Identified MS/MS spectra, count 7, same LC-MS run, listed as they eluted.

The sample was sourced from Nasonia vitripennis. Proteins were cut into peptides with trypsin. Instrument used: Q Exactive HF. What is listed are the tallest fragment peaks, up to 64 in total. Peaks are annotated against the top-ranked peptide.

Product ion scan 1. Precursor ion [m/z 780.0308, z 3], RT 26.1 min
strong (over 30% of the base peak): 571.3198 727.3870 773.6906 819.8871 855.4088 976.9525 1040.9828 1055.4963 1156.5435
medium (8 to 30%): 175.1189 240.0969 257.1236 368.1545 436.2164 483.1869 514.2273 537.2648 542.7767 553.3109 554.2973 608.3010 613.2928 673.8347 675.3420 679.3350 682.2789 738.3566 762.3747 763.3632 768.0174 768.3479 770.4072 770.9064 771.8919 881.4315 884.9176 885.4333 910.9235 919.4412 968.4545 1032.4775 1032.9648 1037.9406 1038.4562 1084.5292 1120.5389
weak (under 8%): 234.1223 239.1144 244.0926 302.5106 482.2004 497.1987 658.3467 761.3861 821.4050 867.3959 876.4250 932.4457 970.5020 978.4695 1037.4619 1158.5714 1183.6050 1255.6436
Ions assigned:
175.1189 → y1
675.3420 → y5
673.8347 → y11 2+
738.3566 → y12 2+
819.8871 → y13 2+
855.4088 → y14 2+
919.4412 → y15 2+
976.9525 → y16 2+
1040.9828 → y17 2+
257.1236 → b2
910.9235 → y15-NH3 2+
1032.4775 → y17-NH3 2+
239.1144 → b2-H2O
240.0969 → b2-NH3
368.1545 → b3-NH3
482.2004 → b4-H2O
483.1869 → b4-NH3
682.2789 → b6-NH3
773.6906 → p-H2O 3+
244.0926 → internal QD
Rank 1: QQQDQAYEESLRADQEKDR picked at isotope +1, probability 99%

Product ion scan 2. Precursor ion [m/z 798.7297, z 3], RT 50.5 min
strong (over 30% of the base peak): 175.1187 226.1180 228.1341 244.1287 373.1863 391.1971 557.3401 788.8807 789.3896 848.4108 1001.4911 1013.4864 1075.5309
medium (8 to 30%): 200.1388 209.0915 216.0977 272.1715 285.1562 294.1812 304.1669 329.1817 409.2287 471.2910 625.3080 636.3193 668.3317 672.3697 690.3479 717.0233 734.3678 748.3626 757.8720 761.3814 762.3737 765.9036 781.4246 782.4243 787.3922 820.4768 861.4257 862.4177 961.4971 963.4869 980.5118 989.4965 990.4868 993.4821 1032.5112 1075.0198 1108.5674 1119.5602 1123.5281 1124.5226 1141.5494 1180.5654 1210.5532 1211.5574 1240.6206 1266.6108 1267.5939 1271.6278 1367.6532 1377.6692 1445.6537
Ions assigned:
175.1187 → y1
557.3401 → y5
672.3697 → y6
787.3922 → y7
1013.4864 → y9
1141.5494 → y10
1240.6206 → y11
1377.6692 → y12
757.8720 → y13 2+
1001.4911 → y17 2+
1075.0198 → y18 2+
717.0233 → y18 3+
244.1287 → b2
391.1971 → b3
690.3479 → b11 2+
1123.5281 → y10-H2O
1124.5226 → y10-NH3
226.1180 → b2-H2O
373.1863 → b3-H2O
200.1388 → internal VQ-CO
228.1341 → internal VQ
625.3080 → internal PNYLH
1075.5309 → y18 2+ M+1
Rank 1: DKFPNYLHHVQPEDDPLATR picked at isotope +2, probability 99%

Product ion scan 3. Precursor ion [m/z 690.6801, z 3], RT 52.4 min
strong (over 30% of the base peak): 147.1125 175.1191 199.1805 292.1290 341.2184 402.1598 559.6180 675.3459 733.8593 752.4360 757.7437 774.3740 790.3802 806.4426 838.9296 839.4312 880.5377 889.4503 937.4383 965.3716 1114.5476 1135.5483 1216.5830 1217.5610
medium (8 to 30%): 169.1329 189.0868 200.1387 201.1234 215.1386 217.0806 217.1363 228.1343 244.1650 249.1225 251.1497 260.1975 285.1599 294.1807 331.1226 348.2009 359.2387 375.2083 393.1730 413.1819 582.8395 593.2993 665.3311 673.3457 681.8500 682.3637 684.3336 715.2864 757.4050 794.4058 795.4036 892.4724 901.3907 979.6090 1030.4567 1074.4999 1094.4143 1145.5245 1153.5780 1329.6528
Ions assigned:
175.1191 → y1
359.2387 → y3
774.3740 → y7
937.4383 → y8
1074.4999 → y9
1145.5245 → y10
1216.5830 → y11
1329.6528 → y12
665.3311 → y12 2+
838.9296 → y15 2+
889.4503 → y16 2+
292.1290 → b3
393.1730 → b4
733.8593 → b14 2+
684.3336 → p-H2O 3+
348.2009 → internal PLH
839.4312 → y15 2+ M+1
Rank 1: SGFTPLHIAAHYGNEDIAR picked at isotope +1, probability 99%

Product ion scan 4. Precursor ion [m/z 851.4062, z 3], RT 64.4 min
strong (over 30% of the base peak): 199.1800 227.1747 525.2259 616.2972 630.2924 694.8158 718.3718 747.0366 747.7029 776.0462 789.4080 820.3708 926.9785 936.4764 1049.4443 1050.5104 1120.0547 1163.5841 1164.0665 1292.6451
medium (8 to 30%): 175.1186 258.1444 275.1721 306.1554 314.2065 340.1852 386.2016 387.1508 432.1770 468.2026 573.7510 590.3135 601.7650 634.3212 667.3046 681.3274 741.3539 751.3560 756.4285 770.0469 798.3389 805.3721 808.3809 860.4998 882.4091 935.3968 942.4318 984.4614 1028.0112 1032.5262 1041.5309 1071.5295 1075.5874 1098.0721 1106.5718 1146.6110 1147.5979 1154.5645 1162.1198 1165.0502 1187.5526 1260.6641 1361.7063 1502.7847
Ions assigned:
275.1721 → y2
590.3135 → y5
718.3718 → y7
789.4080 → y8
936.4764 → y9
1050.5104 → y10
1292.6451 → y12
1502.7847 → y14
667.3046 → b6
798.3389 → b7
935.3968 → b8
468.2026 → b8 2+
1049.4443 → b9
525.2259 → b9 2+
573.7510 → b10 2+
630.2924 → b11 2+
694.8158 → b12 2+
751.3560 → b13 2+
808.3809 → b14 2+
258.1444 → y2-NH3
386.2016 → y3-H2O
306.1554 → b3-H2O
340.1852 → internal PLE
Rank 1: SVHDEVMHNPLELNFAGASVEQK picked at isotope +1, probability 90%

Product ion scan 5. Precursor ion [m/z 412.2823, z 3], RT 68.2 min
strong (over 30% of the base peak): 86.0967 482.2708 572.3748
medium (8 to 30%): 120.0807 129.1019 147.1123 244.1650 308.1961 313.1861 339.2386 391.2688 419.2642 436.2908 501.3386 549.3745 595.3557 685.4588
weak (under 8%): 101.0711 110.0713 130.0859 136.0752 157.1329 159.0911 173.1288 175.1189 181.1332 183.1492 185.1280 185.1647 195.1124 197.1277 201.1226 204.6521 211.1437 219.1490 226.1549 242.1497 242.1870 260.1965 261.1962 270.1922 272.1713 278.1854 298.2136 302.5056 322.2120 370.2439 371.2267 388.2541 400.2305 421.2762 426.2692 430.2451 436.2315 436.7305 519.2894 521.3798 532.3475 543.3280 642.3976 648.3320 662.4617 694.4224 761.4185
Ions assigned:
147.1123 → y1
260.1965 → y2
388.2541 → y3
501.3386 → y4
572.3748 → y5
685.4588 → y6
242.1870 → b2
339.2386 → b3
436.2908 → b4
549.3745 → b5
662.4617 → b6
129.1019 → y1-H2O
130.0859 → y1-NH3
370.2439 → y3-H2O
371.2267 → y3-NH3
322.2120 → b3-NH3
419.2642 → b4-NH3
532.3475 → b5-NH3
521.3798 → a5
157.1329 → internal LA-CO
183.1492 → internal LP-CO
185.1280 → internal LA
195.1124 → internal PP
211.1437 → internal LP
242.1497 → internal IQ
298.2136 → internal ILA
308.1961 → internal LPP
313.1861 → internal AIQ
426.2692 → internal LAIQ
86.0967 → imm(L/I)
101.0711 → imm(Q)
Rank 1: KLPPILAIQLK picked at isotope +1, probability 99%

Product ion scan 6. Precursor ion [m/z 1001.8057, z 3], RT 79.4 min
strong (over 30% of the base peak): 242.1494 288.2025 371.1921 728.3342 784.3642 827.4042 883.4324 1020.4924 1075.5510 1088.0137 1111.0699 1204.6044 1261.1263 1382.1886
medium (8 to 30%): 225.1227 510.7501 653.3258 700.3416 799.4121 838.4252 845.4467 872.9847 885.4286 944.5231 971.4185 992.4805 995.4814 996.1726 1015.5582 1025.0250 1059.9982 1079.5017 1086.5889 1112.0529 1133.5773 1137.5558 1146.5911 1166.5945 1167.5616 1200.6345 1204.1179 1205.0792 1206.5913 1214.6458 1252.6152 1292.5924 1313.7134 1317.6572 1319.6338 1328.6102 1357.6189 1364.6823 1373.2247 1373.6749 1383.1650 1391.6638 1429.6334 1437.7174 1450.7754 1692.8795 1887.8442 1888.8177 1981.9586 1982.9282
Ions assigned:
288.2025 → y2
653.3258 → y5
784.3642 → y6
883.4324 → y7
1020.4924 → y8
510.7501 → y8 2+
1133.5773 → y9
1204.6044 → y10
1319.6338 → y11
1088.0137 → y18 2+
1137.5558 → y19 2+
242.1494 → b2
371.1921 → b3
728.3342 → b6
827.4042 → b7
1166.5945 → b10
1059.9982 → b18 2+
1357.6189 → b23 2+
1079.5017 → y18-NH3 2+
225.1227 → b2-NH3
700.3416 → a6
799.4121 → a7
Rank 1: LQEGYHVPELC(cam)ENLDAIHVMSYDLR picked at isotope +2, probability 99%

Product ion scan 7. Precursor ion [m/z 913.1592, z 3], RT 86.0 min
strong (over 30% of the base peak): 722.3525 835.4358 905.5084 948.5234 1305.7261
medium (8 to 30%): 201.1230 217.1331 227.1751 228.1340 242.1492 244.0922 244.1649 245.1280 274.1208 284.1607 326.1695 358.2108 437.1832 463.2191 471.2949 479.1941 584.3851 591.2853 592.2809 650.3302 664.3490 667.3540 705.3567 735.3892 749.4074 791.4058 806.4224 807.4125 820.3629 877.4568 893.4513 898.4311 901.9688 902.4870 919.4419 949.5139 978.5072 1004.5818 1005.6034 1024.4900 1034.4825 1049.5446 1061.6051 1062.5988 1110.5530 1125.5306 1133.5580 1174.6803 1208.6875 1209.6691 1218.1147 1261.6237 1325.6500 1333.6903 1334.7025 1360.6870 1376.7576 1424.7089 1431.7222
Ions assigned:
244.1649 → y2
722.3525 → y6
835.4358 → y7
948.5234 → y8
1061.6051 → y9
1208.6875 → y10
1305.7261 → y11
1376.7576 → y12
591.2853 → b5
791.4058 → b7
1034.4825 → b9
1133.5580 → b10
1261.6237 → b11
1360.6870 → b12
1431.7222 → b13
358.2108 → internal PFL
463.2191 → internal FSLD
471.2949 → internal PFLL
479.1941 → internal PSMY
Rank 1: SKNNFSLDQVQVAPFLLLPSMYPK picked at isotope +1, probability 99%